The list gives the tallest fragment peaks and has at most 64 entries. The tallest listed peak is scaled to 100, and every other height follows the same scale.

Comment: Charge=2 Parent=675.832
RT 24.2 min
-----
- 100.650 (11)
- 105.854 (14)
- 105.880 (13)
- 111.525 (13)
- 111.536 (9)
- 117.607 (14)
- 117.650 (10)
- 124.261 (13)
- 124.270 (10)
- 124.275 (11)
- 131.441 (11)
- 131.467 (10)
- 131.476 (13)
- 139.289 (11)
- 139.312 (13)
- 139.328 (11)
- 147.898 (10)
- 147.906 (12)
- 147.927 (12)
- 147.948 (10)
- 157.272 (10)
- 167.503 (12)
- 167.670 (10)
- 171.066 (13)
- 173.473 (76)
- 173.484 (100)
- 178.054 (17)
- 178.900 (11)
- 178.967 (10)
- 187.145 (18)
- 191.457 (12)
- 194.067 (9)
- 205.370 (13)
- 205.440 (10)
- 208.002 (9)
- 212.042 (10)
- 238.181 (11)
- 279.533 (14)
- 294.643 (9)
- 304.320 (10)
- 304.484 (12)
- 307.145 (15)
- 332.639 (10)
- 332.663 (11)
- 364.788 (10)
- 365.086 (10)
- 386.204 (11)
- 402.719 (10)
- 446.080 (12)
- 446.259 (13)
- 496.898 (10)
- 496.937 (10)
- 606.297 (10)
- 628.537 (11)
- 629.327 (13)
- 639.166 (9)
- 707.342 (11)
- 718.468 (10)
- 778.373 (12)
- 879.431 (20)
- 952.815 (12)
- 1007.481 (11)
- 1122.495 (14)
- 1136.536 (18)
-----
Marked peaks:
307.15	y2
606.30	y5
707.34	y6
778.37	y7
879.43	y8
1007.48	y9
1136.54	y10
187.15	a2
Best hit: ITEQTATALN[Deamidated]C[Carbamidomethyl]K (85%)
Explained intensity: 13% | Backbone bonds with an ion: 7 of 11 | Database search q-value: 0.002 | Species: Nitratidesulfovibrio vulgaris | Neutral mass: 1349.649 Da | Order not shown by the fragments: I1-T2, A8-N10, C11-K12

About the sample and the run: The origin of the sample is Nitratidesulfovibrio vulgaris str. Hildenborough. Experimental condition: strain: Hildenborough DSM 644; material: whole cell pellet; treatment: no sulfamethoxazole; dose: 0 µM; medium: hydrogen, acetate, sulfate; time: day 31, late stationary phase; extract: tryptic digest of crude extract. The digestion used trypsin. Fragment spectra were generated by HCD and measured on Orbitrap Fusion.